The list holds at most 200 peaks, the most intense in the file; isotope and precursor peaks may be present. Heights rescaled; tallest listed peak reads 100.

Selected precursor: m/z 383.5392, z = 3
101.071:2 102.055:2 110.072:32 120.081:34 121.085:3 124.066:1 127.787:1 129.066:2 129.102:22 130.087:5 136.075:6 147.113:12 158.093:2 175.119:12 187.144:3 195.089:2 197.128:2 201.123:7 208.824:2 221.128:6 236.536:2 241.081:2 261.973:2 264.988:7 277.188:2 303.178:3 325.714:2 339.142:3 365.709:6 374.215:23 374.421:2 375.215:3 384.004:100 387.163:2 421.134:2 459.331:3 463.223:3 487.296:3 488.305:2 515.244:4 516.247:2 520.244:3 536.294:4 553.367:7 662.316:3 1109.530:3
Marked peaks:
y(1) +R: 175.119
y(2) +Q: 303.178
y(3) +A: 374.215
y(4) +L: 487.296
b(4): 515.244
b(5) +F: 662.316
y(1)-NH3: 158.093
b(2)-H2O++: 120.081
immonium Q: 101.071
immonium E: 102.055
y(3) M+1: 375.215
b(4) M+1: 516.247
Match: KQEEFLAQR (confidence 99%)
Mods: none
Calculated mass: 1147.5986 Da
Protein's organism: Drosophila melanogaster

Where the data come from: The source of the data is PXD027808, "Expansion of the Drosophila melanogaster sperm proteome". The sample was sourced from Drosophila melanogaster. Sample conditions: strain: w1118; material: sperm from seminal vesicles; time: 7 days old; medium: cornmeal medium. Proteins were subjected to digestion with trypsin. Instrument used: Q Exactive.